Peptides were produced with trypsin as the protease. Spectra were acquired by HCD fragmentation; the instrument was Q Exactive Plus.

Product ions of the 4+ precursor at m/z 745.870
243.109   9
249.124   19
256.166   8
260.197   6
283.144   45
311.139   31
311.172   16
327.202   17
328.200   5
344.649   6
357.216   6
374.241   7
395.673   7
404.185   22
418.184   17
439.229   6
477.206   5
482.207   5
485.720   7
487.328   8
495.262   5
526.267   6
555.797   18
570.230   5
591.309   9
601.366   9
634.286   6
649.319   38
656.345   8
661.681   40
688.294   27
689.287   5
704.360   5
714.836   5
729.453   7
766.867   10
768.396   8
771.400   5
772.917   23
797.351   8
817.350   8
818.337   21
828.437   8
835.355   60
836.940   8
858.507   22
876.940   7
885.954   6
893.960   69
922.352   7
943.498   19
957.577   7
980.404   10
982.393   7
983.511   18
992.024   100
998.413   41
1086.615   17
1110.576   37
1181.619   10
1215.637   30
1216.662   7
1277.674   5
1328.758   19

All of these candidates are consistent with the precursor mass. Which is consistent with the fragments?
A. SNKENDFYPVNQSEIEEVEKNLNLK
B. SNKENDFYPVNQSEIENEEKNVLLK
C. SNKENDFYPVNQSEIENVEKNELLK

Candidate A: SNKENDFYPVNQSEIEEVEKNLNLK.

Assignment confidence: 99%
Marked peaks: 243.109 [int. NQ], 260.197 [y2], 283.144 [int. FY-CO], 311.139 [int. FY], 311.172 [int. PVN], 344.649 [b6++], 357.216 [y3-NH3], 374.241 [y3], 418.184 [b7++], 439.229 [int. PVNQ], 487.328 [y4], 601.366 [y5], 661.681 [y17+++], 688.294 [b6], 729.453 [y6], 772.917 [y13++], 817.350 [b7-H2O], 818.337 [b7-NH3], 828.437 [y14-NH3++], 835.355 [b7], 836.940 [y14++], 858.507 [y7], 893.960 [y15++], 943.498 [y16++], 957.577 [y8], 980.404 [b8-H2O], 983.511 [y17-NH3++], 992.024 [y17++], 998.413 [b8], 1086.615 [y9], 1215.637 [y10], 1328.758 [y11]